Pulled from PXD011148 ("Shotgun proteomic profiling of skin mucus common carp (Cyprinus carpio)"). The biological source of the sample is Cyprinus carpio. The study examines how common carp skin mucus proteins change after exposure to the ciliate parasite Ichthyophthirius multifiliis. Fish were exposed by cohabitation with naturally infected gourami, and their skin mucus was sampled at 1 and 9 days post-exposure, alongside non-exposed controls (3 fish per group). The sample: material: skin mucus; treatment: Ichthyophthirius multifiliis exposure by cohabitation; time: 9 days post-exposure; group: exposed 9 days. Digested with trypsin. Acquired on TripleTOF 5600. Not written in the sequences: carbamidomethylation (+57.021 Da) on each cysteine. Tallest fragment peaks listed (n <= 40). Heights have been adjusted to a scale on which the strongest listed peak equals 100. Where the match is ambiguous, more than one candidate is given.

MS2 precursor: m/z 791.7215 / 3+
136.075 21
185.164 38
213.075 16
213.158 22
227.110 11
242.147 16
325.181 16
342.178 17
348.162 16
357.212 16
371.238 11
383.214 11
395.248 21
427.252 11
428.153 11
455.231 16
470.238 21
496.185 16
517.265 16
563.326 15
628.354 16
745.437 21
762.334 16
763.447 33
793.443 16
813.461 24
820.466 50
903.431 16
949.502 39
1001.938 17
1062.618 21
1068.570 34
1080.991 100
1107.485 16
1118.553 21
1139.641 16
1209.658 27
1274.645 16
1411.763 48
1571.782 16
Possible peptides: {"LVTGSDDNCTTFLEGPPFKFK": "very likely"}
Chemical formula: C107H161N25O34S
Precursor error: +2.9 ppm
Share of listed intensity explained: 43%
Bonds covered: 7 of 20
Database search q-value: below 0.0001
Fragment ions: {"763.447": "y6", "820.466": "y7", "949.502": "y8", "1209.658": "y10", "1411.763": "y12", "1571.782": "y13", "1080.991": "y19++", "213.158": "b2", "185.164": "a2", "342.178": "int PPF"}